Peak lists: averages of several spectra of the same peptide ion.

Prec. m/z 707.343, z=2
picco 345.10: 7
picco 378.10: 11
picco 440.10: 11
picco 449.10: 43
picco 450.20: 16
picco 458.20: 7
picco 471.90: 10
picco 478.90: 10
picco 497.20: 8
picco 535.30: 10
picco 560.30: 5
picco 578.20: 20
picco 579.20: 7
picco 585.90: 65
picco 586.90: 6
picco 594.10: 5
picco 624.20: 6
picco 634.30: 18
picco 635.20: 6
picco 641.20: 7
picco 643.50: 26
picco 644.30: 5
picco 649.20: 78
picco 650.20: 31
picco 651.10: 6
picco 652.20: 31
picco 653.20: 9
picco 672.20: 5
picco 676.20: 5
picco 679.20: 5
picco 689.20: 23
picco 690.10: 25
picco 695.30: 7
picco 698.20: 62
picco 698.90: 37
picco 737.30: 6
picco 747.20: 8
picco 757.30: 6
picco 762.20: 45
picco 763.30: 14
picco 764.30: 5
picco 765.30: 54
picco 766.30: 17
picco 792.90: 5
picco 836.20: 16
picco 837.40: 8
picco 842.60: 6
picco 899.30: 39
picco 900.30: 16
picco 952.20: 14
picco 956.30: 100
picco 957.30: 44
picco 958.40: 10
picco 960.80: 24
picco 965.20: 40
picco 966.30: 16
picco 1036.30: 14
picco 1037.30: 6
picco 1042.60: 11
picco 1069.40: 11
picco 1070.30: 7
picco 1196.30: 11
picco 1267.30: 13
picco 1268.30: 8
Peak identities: 956.30 [y9], 649.20 [y6], 585.90 [y11(2+)], 698.20 [precursor-H2O(2+)], 765.30 [b8], 762.20 [y7], 957.30 [y9 iso1], 449.10 [y4], 899.30 [y8], 652.20 [b7], 650.20 [y6 iso1], 643.50 [y12(2+)], 578.20 [y5], 766.30 [b8 iso1], 836.20 [b9], 450.20 [y4 iso1], 900.30 [y8 iso1], 763.30 [y7 iso1], 1036.30 [b11], 1069.40 [y10], 378.10 [y3], 440.10 [b5-H2O], 1196.30 [b12], 478.90 [y9(2+)], 535.30 [y10(2+)], 653.20 [b7 iso1], 747.20 [b8-H2O], 497.20 [b6-H2O], 458.20 [b5], 345.10 [b4], 579.20 [y5 iso1], 1070.30 [y10 iso1], 1037.30 [b11 iso1], 624.20 [a7], 737.30 [a8]
Proposed sequence: GADTLGHIAEAC[Carbamidomethyl]AK - confident, 99%
Explained intensity: 72% | Bonds covered: 11 of 13 | Protein match: Phosphopentomutase (deoB, P0A6K6) | Order not fixed by the main ion series: G1-A2, A13-K14

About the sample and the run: Sample source (organism): Escherichia coli. The experiment used CID for fragmentation. MS2 resolution: low (0.5 m/z tolerance).